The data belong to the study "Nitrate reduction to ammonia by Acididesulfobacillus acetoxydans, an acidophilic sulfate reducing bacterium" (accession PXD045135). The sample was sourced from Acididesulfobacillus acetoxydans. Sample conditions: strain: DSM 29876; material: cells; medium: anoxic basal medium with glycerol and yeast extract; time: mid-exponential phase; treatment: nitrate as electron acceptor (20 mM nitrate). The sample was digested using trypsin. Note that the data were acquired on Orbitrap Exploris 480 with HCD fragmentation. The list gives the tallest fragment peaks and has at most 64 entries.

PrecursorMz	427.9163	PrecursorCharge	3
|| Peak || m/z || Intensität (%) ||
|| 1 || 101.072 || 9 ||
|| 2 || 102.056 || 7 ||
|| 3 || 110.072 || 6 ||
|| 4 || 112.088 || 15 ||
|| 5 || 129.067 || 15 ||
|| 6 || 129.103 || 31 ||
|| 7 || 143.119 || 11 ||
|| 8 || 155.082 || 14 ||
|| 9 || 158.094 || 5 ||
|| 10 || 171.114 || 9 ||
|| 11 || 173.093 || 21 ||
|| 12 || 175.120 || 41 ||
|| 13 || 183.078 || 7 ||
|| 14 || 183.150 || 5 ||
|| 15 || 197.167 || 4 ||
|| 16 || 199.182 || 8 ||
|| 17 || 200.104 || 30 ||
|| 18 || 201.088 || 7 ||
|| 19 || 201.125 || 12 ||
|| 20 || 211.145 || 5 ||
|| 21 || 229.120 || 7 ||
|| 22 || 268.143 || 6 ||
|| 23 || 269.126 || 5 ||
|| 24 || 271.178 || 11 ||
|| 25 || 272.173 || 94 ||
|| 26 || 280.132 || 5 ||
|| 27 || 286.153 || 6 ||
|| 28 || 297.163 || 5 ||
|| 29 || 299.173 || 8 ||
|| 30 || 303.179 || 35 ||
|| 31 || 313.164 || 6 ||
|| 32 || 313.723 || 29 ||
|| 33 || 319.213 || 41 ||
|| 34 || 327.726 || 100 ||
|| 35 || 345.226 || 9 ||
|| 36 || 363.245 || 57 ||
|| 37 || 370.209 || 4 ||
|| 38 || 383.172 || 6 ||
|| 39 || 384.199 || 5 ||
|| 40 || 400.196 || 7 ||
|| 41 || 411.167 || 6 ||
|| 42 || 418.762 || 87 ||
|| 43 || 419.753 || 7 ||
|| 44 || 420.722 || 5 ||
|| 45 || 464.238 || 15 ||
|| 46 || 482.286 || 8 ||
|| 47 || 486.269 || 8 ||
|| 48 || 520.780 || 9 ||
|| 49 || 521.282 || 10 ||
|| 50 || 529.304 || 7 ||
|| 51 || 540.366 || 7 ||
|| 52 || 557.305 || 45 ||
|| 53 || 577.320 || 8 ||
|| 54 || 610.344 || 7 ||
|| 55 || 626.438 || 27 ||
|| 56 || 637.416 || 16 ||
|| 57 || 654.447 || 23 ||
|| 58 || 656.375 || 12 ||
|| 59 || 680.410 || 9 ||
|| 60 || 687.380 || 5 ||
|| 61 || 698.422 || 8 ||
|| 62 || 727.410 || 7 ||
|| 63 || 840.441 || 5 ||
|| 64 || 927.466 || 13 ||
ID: KLLSTEQHGLR
Confidence in the match: 99%
Mods: none | Calculated mass: 1280.7201 Da | Mass error: +5.4 ppm | Intensity explained: 18% | Protein: Heat-inducible transcription repressor HrcA (hrcA, A0A8S0WKH8) | Position in protein: 269-279 | Observed mass: 1280.727 Da
Fragment ions: 175.12 = y(1); 345.23 = y(3); 482.29 = y(4); 610.34 = y(5); 840.44 = y(7); 420.72 = y(7)++; 927.47 = y(8); 464.24 = y(8)++; 520.78 = y(9)++; 577.32 = y(10)++; 158.09 = y(1)-NH3; 271.18 = y(2)-NH3; 297.16 = y(5)-NH3++; 101.07 = immonium Q; 102.06 = immonium E; 110.07 = immonium H; 112.09 = immonium R-NH3; 521.28 = y(9)++ isotope
Likely also present: GAAVAVDPR [z=2] - 129.07 = b(2); 200.10 = b(3); 272.17 = y(2); 299.17 = b(4); 370.21 = b(5); 486.27 = y(4); 557.31 = y(5); 656.38 = y(6); 727.41 = y(7)